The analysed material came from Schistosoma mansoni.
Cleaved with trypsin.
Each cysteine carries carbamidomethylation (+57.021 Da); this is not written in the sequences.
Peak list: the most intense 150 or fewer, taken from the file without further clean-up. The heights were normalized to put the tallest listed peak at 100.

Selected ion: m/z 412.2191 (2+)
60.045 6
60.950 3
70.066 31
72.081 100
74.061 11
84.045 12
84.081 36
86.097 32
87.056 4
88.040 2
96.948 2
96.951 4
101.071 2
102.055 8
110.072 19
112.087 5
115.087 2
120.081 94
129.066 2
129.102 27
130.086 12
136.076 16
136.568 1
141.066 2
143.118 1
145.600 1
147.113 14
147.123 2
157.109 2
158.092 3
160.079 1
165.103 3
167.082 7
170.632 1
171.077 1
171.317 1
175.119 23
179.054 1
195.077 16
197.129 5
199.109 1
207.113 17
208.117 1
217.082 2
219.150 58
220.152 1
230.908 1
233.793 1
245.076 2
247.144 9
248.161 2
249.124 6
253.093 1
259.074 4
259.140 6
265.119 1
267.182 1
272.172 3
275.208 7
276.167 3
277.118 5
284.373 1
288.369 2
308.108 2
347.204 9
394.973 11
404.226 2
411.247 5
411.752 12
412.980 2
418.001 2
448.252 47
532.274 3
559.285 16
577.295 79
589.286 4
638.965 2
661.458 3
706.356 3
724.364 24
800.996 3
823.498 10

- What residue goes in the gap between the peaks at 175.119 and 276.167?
  Between the peaks lies a gap of 101.048, matching threonine (T), for which the residue mass is 101.048.

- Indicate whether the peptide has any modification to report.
  No, none.

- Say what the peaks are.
  - y1 +R, 175.12
- y2 +T, 276.17
- y3 +A, 347.20
- y4 +T, 448.25
- y5 +E, 577.30
- y6 +F, 724.36
- b2 +VF, 247.14
- y1-H2O, 157.11
- y1-NH3, 158.09
- y2-NH3, 259.14
- y5-H2O, 559.29
- y6-H2O, 706.36
- a2, 219.15
- int FE-CO, 249.12
- int FE, 277.12
- immonium V, 72.08
- immonium T, 74.06
- immonium E-H2O, 84.05
- immonium E, 102.06
- immonium R-NH3, 112.09
- immonium F, 120.08
- a2 13C, 220.15

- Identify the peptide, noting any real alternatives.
  - VFETATR: firm, 99%

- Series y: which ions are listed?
  y1, y2, y3, y4, y5 and y6.

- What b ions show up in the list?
  b2.

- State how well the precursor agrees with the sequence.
  The deviation from the calculated m/z of 412.2191 is +0.1 ppm.

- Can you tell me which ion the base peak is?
  The peak at m/z 72.081 is assigned to immonium V, which represents the immonium ion of valine.